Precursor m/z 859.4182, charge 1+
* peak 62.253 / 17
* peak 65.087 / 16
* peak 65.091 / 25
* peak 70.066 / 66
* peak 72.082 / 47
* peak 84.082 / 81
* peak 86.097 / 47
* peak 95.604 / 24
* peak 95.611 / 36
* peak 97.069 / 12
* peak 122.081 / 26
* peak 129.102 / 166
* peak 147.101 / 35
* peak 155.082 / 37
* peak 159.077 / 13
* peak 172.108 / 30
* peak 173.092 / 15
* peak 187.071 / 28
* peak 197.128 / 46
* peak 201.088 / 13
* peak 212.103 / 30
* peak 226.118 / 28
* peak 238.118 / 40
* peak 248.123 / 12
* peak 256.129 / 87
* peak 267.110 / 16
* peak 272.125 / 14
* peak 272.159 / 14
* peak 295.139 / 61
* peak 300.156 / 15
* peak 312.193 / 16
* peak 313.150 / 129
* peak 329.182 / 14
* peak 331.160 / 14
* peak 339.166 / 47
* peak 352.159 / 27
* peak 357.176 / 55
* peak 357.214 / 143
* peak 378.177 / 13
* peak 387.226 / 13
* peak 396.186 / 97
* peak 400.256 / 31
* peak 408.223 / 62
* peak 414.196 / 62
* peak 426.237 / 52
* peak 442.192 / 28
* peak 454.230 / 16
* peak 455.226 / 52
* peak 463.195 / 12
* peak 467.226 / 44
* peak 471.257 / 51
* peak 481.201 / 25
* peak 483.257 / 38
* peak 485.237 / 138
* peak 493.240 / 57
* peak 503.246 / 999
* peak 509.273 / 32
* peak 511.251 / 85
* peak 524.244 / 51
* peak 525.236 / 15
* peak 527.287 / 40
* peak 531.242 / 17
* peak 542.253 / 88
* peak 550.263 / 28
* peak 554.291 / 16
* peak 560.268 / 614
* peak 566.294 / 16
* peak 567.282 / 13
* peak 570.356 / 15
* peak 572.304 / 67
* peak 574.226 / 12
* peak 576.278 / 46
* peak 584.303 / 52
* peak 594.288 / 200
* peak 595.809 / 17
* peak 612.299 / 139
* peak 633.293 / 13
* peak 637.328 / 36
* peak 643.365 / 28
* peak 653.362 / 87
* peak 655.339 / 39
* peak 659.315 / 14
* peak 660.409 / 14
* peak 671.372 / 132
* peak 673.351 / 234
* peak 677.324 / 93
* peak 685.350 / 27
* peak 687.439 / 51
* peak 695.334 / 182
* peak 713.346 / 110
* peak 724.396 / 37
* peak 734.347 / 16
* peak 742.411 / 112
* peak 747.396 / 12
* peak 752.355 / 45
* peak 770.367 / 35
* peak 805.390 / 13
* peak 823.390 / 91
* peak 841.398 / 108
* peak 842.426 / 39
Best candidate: GELGPGTTGA
Certainty: very high, 99%
Alternatives: none close
Formula: C35H58N10O15
Error: +3.0 ppm
Share of listed intensity explained: 61%
Backbone bonds with an ion: 8 of 9
Organism: Homo sapiens
Order not fixed by the main ion series: G1-E2
What each peak is: imm P = 70.066, imm L/I = 86.097, internal GP = 155.082, a2 = 159.077, b2 = 187.071, internal GPG = 212.103, internal PGT-H2O = 238.118, y3 = 248.123, internal PGT = 256.129, a3 = 272.159, b3 = 300.156, internal GPGT = 313.150, a4 = 329.182, y4-H2O = 331.160, b4 = 357.176, internal PGTTG = 414.196, a5 = 426.237, b5 = 454.230, a6 = 483.257, y6-H2O = 485.237, b6-H2O = 493.240, y6 = 503.246, b6 = 511.251, y7-H2O = 542.253, y7 = 560.268, a7 = 584.303, b7-H2O = 594.288, b7 = 612.299, y8-H2O = 655.339, y8 = 673.351, a8 = 685.350, b8-H2O = 695.334, b8 = 713.346, b9-H2O = 752.355, b9 = 770.367, prec-H2O = 841.398

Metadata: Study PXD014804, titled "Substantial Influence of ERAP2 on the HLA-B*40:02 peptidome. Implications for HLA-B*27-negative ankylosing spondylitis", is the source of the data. The sample was prepared from Homo sapiens. HLA class I peptides immunopurified from 1x10^9 cells with W6/32 antibody, eluted with 1% TFA, 5 kDa filtered; Reprosil C18-Aqua capillary column, 180 min 7-40% acetonitrile gradient, Q Exactive Plus data-dependent MS/MS. Sample details: strain: HMy2.C1R transfected with HLA-B*40:02; material: B lymphoblastoid cells; extract: HLA class I-bound peptides (W6/32 immunoaffinity, acid elution). The experiment did not involve protease digestion of the sample. Fragmentation mode: HCD.